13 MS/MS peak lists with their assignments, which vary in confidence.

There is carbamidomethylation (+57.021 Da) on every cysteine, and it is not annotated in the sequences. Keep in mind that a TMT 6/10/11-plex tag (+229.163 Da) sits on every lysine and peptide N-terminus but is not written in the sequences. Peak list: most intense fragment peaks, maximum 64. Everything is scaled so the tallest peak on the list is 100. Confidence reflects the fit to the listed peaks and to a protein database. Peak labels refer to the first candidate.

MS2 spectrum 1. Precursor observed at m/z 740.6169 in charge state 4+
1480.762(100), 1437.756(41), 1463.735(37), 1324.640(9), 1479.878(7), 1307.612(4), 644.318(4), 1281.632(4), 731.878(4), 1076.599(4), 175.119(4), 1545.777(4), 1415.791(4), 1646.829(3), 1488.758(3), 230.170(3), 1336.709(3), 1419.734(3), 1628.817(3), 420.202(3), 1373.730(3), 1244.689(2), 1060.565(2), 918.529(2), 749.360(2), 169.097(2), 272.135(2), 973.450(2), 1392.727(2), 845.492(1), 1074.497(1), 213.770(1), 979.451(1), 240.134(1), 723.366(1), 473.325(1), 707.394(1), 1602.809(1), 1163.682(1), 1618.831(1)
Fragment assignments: y1 +R = 175.119 | y6 = 644.318 | y10 = 973.450 | y11 +T = 1074.497 | b4 = 918.529 | b6 +GT = 1076.599 | b8 +PA = 1244.689 | b9 +E = 1373.730 | b10 +D = 1488.758 | b11 +G = 1545.777 | b12 +T = 1646.829 | b12-H2O = 1628.817 | a12 = 1618.831 | intact tag = 230.170
Ranked matches:
- KSEDGTPAEDGTPAATGGSQPPSMGR | probable
Stretches of unproven order: K1-D4, G5-T6, P7-A8, P13-A15, G17-Q20, P21-G25

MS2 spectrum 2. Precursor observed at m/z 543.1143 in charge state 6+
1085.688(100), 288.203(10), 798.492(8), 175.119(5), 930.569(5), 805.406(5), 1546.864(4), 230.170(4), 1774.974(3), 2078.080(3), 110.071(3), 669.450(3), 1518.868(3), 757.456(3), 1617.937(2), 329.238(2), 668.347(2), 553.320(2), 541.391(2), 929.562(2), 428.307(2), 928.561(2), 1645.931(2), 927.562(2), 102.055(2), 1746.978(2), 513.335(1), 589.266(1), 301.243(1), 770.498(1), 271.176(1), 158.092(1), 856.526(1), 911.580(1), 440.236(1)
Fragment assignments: y1 +R = 175.119 | y3 +HQ = 440.236 | y4 +L = 553.320 | y5 +D = 668.347 | y6 +H = 805.406 | b3 +EDD = 589.266 | b9 = 1546.864 | b10 +V = 1645.931 | b11 +E = 1774.974 | b14 +TSD = 2078.080 | y1-NH3 = 158.092 | a9 = 1518.868 | a10 = 1617.937 | a11 = 1746.978 | imm. E = 102.055 | imm. H = 110.071 | intact tag = 230.170
Ranked matches:
- EDDSIRPFKVETSDEEIHDLHQR | probable
Stretches of unproven order: E1-D3, S4-K9, T12-D14, E15-I17, H21-Q22

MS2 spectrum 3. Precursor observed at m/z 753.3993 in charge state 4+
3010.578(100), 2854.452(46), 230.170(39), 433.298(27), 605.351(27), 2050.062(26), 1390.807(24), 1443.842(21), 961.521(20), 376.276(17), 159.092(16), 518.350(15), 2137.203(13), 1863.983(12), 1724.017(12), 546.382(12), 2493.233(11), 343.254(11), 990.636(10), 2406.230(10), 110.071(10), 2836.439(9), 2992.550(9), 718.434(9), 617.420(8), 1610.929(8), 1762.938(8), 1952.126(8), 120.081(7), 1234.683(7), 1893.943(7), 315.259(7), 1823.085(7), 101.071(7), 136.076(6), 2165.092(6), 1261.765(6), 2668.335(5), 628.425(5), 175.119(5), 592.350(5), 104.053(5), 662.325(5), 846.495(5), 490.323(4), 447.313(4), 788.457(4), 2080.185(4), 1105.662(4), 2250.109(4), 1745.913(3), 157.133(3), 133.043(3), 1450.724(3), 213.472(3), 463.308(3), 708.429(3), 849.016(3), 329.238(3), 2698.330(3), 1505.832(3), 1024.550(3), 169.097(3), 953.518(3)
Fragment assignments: y1 +K = 376.276 | y2 +A = 447.313 | y3 +A = 518.350 | y5 +KD = 990.636 | y6 +D = 1105.662 | y7 +R = 1261.765 | y8 +E = 1390.807 | y9 +D = 1505.832 | y11 +QE = 1762.938 | y12 +T = 1863.983 | y13 +W = 2050.062 | y14 +D = 2165.092 | y16 +LQ = 2406.230 | y18 +FD = 2668.335 | b1 +I = 343.254 | b2 +F = 490.323 | b3 +D = 605.351 | b4 +L = 718.434 | b5 +Q = 846.495 | b6 +D = 961.521 | b16 = 2493.233 | y11-NH3 = 1745.913 | a1 = 315.259 | precursor = 3010.578 | imm. Q = 101.071 | imm. F = 120.081 | imm. W = 159.092 | intact tag = 230.170
Ranked matches:
- IFDLQDWTQEDERDKDAAK | confident
Stretches of unproven order: Q9-E10, K15-D16

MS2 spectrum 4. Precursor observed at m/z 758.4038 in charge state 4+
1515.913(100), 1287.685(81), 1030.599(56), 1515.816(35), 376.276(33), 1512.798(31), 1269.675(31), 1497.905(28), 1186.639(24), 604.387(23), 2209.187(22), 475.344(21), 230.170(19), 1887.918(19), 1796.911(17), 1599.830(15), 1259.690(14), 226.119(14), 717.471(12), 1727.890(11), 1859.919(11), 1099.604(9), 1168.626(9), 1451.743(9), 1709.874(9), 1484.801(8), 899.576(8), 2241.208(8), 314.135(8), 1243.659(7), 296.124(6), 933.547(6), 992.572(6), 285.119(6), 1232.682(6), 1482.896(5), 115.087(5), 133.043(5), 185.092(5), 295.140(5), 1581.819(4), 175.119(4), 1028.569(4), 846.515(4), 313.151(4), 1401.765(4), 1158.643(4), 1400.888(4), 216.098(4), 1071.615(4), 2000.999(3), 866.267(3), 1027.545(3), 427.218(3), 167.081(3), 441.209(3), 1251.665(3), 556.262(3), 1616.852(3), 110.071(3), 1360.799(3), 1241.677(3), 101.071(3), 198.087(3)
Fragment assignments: y1 +K = 376.276 | y2 +V = 475.344 | y3 +E = 604.387 | y4 +I = 717.471 | y5 +E = 846.515 | y6 +S = 933.547 | y7 +P = 1030.599 | b8 = 1028.569 | b9 +A = 1099.604 | b10 +S = 1186.639 | b11 +T = 1287.685 | b13 +PQ = 1512.798 | b14 +S = 1599.830 | b15 +Q = 1727.890 | b16 +C = 1887.918 | b17 +L = 2000.999 | b10-H2O = 1168.626 | b11-H2O = 1269.675 | b14-H2O = 1581.819 | b15-H2O = 1709.874 | a9 = 1071.615 | a10 = 1158.643 | a11 = 1259.690 | a13 = 1484.801 | a16 = 1859.919 | int PS-H2O = 167.081 | int PS = 185.092 | int QS-H2O = 198.087 | int QS = 216.098 | int PQ = 226.119 | int PQS-H2O = 295.140 | int PSE-H2O = 296.124 | int PQS = 313.151 | int PSE = 314.135 | int LPSE = 427.218 | int PQSQ = 441.209 | int PSEIE = 556.262 | imm. Q = 101.071 | imm. C(cam) = 133.043 | intact tag = 230.170
Ranked matches:
- VRPSTGNSASTPQSQCLPSEIEVK | confident
Stretches of unproven order: V1-S8, P12-Q13

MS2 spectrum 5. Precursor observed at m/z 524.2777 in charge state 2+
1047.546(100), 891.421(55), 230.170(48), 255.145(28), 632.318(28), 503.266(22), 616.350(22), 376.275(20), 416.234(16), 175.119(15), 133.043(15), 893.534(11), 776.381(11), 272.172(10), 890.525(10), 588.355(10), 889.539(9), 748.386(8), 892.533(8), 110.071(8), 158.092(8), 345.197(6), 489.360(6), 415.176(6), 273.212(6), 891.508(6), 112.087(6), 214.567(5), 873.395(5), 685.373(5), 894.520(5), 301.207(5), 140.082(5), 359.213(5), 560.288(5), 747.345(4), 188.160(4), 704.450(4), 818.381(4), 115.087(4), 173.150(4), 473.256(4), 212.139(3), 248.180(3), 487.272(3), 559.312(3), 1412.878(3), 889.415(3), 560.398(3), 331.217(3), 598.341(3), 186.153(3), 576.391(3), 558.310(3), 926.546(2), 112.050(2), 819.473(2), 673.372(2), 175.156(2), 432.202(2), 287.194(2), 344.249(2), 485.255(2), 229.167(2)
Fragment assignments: y1 +R = 175.119 | y2 +P = 272.172 | y3 +C = 432.202 | y5 +SL = 632.318 | y6 +D = 747.345 | b1 +A = 301.207 | b2 +D = 416.234 | b3 +S = 503.266 | b4 +L = 616.350 | b5 +C = 776.381 | y1-NH3 = 158.092 | y2-NH3 = 255.145 | y3-NH3 = 415.176 | b3-H2O = 485.255 | b4-H2O = 598.341 | a1 = 273.212 | a4 = 588.355 | a5 = 748.386 | precursor = 1047.546 | imm. R-NH3 = 112.087 | imm. C(cam) = 133.043 | intact tag = 230.170
Ranked matches:
- ADSLCPR | confident
Stretches of unproven order: none

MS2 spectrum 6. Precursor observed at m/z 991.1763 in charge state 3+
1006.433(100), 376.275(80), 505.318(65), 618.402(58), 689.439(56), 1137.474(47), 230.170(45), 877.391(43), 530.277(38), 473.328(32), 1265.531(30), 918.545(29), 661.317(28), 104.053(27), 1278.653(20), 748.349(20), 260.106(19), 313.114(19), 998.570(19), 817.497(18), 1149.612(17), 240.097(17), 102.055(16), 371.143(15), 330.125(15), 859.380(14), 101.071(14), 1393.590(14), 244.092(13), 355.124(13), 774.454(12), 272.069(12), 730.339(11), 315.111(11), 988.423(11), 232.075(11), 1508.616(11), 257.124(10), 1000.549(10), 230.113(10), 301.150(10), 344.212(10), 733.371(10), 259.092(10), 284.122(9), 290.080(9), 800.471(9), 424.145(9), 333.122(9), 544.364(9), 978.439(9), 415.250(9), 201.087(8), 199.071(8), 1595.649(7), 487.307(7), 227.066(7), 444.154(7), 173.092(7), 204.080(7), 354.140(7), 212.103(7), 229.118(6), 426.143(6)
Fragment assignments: y1 +K = 376.275 | y5 = 774.454 | y7 +PE = 1000.549 | imm. Q = 101.071 | imm. E = 102.055 | intact tag = 230.170
Ranked matches:
- EVESALQTVDLNEGDAAPEPTEAK | possible
- EVESALQTVDLNEGDAAPEPTAEK | unlikely
- WNCILMRNHDVTEQPMVLEK | unlikely

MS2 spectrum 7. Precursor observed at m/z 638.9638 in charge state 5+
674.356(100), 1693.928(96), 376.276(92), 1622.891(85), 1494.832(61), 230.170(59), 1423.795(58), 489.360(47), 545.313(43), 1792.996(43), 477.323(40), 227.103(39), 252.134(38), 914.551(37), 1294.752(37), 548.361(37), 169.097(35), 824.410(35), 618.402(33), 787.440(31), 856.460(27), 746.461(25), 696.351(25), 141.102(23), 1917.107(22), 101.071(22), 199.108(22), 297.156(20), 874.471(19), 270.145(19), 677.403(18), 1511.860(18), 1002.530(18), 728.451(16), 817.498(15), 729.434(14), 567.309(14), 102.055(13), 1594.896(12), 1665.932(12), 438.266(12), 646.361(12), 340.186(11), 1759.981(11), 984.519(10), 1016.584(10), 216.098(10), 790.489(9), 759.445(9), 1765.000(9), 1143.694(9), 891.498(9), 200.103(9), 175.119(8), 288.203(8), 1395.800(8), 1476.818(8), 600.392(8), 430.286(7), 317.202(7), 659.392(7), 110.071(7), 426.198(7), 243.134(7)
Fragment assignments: y1 +K = 376.276 | y2 +T = 477.323 | y3 +A = 548.361 | y4 +E = 677.403 | y5 +L = 790.489 | y7 +PE = 1016.584 | b2 +AH = 438.266 | b3 +E = 567.309 | b4 +E = 696.351 | b5 +Q = 824.410 | b7 +LK = 1294.752 | b8 +E = 1423.795 | b9 +A = 1494.832 | b10 +Q = 1622.891 | b11 +A = 1693.928 | b12 +V = 1792.996 | y4-H2O = 659.392 | b9-H2O = 1476.818 | a8 = 1395.800 | a10 = 1594.896 | a11 = 1665.932 | a12 = 1765.000 | int PA-CO = 141.102 | int PA = 169.097 | int PE-CO = 199.108 | int AQ = 200.103 | int PE = 227.103 | int EL = 243.134 | int PAT-H2O = 252.134 | int PAT = 270.145 | int LPE = 340.186 | int LKE = 600.392 | int EQLK = 728.451 | imm. Q = 101.071 | imm. E = 102.055 | imm. H = 110.071 | intact tag = 230.170
Ranked matches:
- AHEEQLKEAQAVPATLPELEATK | confident
Stretches of unproven order: A1-H2, L6-K7, P13-L16, P17-E18

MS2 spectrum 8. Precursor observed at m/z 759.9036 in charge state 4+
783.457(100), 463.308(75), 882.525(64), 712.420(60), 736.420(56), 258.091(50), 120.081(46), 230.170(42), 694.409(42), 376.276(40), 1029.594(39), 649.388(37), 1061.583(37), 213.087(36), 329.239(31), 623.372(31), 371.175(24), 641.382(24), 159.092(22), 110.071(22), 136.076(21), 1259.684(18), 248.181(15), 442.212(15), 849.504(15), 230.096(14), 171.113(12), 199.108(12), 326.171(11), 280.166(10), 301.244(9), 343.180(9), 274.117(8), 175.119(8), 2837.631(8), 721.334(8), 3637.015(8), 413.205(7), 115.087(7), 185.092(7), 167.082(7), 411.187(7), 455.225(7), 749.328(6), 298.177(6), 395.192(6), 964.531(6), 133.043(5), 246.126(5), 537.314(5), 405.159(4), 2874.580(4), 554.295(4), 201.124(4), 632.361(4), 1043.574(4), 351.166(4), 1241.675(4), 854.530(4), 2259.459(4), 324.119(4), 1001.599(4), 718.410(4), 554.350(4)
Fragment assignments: y1 +K = 376.276 | y2 +S = 463.308 | y3 +W = 649.388 | y4 +S = 736.420 | y5 +I = 849.504 | y6 +D = 964.531 | y7 +P = 1061.583 | y9 +PT = 1259.684 | b1 +V = 329.239 | b4 +PAG = 554.350 | b5 +S = 641.382 | b6 +A = 712.420 | b7 +A = 783.457 | b8 +V = 882.525 | b9 +F = 1029.594 | y3-NH3 = 632.361 | y4-H2O = 718.410 | y7-H2O = 1043.574 | y9-H2O = 1241.675 | b5-H2O = 623.372 | b6-H2O = 694.409 | a1 = 301.244 | a8 = 854.530 | a9 = 1001.599 | int AV = 171.113 | int PD-CO = 185.092 | int PT = 199.108 | int IS = 201.124 | int PD = 213.087 | int PC-CO = 230.096 | int SW-CO = 246.126 | int PC = 258.091 | int SW = 274.117 | int PDI = 326.171 | int PCI = 371.175 | int FPC = 405.159 | int PTPD = 411.187 | int PDIS = 413.205 | int PCIA = 442.212 | int PAGSAA = 455.225 | imm. F = 120.081 | imm. C(cam) = 133.043 | imm. Y = 136.076 | imm. W = 159.092 | intact tag = 230.170
Ranked matches:
- VPAGSAAVFPCIASGYPTPDISWSK | confident
Stretches of unproven order: P2-G4, P10-Y16, P17-T18

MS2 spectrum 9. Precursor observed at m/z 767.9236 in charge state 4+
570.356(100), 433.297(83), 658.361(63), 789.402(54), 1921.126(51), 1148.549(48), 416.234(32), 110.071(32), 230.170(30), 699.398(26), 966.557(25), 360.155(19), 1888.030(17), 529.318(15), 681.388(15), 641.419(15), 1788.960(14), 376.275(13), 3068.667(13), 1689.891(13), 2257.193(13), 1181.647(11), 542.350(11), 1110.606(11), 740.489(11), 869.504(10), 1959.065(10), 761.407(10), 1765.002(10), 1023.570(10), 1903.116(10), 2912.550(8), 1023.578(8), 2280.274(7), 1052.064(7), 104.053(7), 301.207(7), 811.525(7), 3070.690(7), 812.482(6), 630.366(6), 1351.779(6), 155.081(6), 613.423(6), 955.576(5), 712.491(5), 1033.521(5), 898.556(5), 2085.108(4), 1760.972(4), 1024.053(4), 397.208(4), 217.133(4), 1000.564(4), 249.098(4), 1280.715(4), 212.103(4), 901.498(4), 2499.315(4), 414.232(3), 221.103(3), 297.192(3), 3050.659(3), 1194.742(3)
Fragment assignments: y1 +K = 376.275 | y2 +G = 433.297 | y3 +H = 570.356 | y4 +E = 699.398 | y5 +L = 812.482 | y6 +G = 869.504 | y7 +P = 966.557 | y8 +G = 1023.578 | y9 +S = 1110.606 | y10 +A = 1181.647 | y11 +V = 1280.715 | y15 = 1921.126 | y18 +PFD = 2280.274 | b1 +A = 301.207 | b2 +D = 416.234 | b3 +I = 529.318 | b4 +E = 658.361 | b5 +M = 789.402 | b7 +PF = 1033.521 | b8 +D = 1148.549 | b11 +PSK = 1689.891 | b12 +V = 1788.960 | b13 +V = 1888.030 | b14 +A = 1959.065 | b16++ +SG = 1052.064 | b18 +PG = 2257.193 | b20 +LE = 2499.315 | y4-H2O = 681.388 | y15-H2O = 1903.116 | b16-H2O = 2085.108 | a4 = 630.366 | a5 = 761.407 | a12 = 1760.972 | precursor = 3068.667 | int GP = 155.081 | int GPG = 212.103 | int PFD = 360.155 | int PGLE = 397.208 | int PSK = 542.350 | int PSKV = 641.419 | int PSKVV = 740.489 | int PSKVVA = 811.525 | int PFDPSK = 901.498 | imm. M = 104.053 | imm. H = 110.071 | intact tag = 230.170
Ranked matches:
- ADIEMPFDPSKVVASGPGLEHGK | confident
Stretches of unproven order: P6-F7, P9-K11

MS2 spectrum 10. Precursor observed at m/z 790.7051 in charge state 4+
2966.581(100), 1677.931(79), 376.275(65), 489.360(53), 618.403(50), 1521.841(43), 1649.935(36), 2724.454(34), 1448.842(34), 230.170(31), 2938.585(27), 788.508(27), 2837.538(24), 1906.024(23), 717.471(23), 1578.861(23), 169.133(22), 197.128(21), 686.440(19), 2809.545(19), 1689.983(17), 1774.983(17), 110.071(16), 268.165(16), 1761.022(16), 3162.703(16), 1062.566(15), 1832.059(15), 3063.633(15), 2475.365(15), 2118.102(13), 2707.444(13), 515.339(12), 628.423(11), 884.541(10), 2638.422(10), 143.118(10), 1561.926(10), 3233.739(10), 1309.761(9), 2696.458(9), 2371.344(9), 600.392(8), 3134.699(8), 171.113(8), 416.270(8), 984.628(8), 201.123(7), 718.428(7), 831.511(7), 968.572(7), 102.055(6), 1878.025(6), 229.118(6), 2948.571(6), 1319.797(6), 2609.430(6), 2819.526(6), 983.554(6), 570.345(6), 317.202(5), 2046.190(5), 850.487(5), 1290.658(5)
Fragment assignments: y1 +K = 376.275 | y5 = 686.440 | y7 +PT = 884.541 | b11 = 1319.797 | b12 +E = 1448.842 | b13 +L = 1561.926 | b14 +Q = 1689.983 | b15 +A = 1761.022 | b16 +A = 1832.059 | y3-NH3 = 515.339 | imm. E = 102.055 | intact tag = 230.170
Ranked matches:
- GLQVRPAPLSAELQAALAMEPTPGGVK | probable
Stretches of unproven order: G1-A11, L17-E20, P21-T22, P23-V26

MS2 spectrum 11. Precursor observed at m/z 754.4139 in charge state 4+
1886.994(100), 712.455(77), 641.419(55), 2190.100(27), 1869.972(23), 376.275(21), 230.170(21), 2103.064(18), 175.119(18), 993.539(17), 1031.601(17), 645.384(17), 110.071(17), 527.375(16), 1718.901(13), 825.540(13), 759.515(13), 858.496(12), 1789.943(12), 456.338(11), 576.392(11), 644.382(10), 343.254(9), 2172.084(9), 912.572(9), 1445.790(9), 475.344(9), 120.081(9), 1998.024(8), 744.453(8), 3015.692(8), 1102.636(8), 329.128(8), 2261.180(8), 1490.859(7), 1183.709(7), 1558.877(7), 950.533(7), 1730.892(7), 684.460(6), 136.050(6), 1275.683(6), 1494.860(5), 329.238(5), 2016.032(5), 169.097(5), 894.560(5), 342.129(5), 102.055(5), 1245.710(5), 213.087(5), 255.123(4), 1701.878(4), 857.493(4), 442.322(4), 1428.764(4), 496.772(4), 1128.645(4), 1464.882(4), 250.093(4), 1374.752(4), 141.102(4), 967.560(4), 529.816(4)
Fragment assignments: y1 +R = 175.119 | y4 +KAR = 759.515 | y8 = 1245.710 | y9 +E = 1374.752 | y10 +A = 1445.790 | y11 +L = 1558.877 | y12 +C = 1718.901 | y13 +A = 1789.943 | y14 +P = 1886.994 | y15 +E = 2016.032 | y16 +S = 2103.064 | y17 +S = 2190.100 | b1 +I = 343.254 | b2 +I = 456.338 | b3 +A = 527.375 | b4 +N = 641.419 | b5 +A = 712.455 | b6 +L = 825.540 | b7 +S = 912.572 | b9 +SE = 1128.645 | y10-NH3 = 1428.764 | y12-NH3 = 1701.878 | y14-NH3 = 1869.972 | y15-H2O = 1998.024 | y17-H2O = 2172.084 | b7-H2O = 894.560 | a5 = 684.460 | int PA-CO = 141.102 | int PA = 169.097 | int PAC = 329.128 | imm. E = 102.055 | intact tag = 230.170
Ranked matches:
- IIANALSSEPACLAEIEEDKARR | confident
Stretches of unproven order: I16-D19, K20-R22

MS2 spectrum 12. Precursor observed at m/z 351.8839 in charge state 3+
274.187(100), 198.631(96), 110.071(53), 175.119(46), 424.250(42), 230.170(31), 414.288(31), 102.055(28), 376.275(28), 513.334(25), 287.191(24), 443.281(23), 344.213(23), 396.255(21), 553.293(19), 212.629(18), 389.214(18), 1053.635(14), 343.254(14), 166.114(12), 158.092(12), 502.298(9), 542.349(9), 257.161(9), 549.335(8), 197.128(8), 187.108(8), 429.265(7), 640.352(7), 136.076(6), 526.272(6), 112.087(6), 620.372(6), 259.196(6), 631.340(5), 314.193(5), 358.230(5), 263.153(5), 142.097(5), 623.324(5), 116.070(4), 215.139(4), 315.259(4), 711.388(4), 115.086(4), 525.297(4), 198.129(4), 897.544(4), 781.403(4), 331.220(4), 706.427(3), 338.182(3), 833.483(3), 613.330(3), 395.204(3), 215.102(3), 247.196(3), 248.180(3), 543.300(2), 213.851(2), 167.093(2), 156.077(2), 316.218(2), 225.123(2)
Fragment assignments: y1 +R = 175.119 | y2 +R = 331.220 | y2++ = 166.114 | y4 +PD = 543.300 | y5 +P = 640.352 | y6 +A = 711.388 | b1 +I = 343.254 | b2 +A = 414.288 | y1-NH3 = 158.092 | y2-NH3 = 314.193 | y4-NH3 = 526.272 | y5-NH3 = 623.324 | a1 = 315.259 | precursor = 1053.635 | imm. R-NH3 = 112.087 | intact tag = 230.170
Ranked matches:
- IAPPDRR | probable
Stretches of unproven order: P4-D5

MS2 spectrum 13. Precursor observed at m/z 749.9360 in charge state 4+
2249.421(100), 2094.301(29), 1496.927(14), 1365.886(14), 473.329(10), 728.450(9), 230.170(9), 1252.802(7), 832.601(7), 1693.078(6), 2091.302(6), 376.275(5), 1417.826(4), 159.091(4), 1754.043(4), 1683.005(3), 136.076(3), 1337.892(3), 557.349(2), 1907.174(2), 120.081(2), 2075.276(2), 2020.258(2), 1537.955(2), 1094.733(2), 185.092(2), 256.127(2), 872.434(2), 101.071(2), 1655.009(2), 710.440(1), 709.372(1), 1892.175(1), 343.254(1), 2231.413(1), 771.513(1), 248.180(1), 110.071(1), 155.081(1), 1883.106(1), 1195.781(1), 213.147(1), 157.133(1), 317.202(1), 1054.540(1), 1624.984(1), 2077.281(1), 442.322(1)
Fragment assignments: y1 +K = 376.275 | y2 +P = 473.329 | y5 +PGT = 728.450 | b1 +S = 317.202 | b3 +PK = 771.513 | b6 +PLL = 1094.733 | b7 +T = 1195.781 | b8 +G = 1252.802 | b9 +L = 1365.886 | b10 +M = 1496.927 | b11 +W = 1683.005 | b12 +A = 1754.043 | y3-NH3 = 557.349 | y5-H2O = 710.440 | a9 = 1337.892 | a11 = 1655.009 | int TPG = 256.127 | imm. Q = 101.071 | imm. W = 159.091 | intact tag = 230.170
Ranked matches:
- SPKPLLTGLMWAQQGTTPGTPK | confident
Stretches of unproven order: P2-K3, P4-L6, Q13-T17, P18-T20

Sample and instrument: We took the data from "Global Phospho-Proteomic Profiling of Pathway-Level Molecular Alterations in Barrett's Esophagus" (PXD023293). Material from Homo sapiens was analysed. Proteins were digested with trypsin. The peptides were measured on Q Exactive HF-X. Charge deconvolution was applied to those fragments whose charge was readable.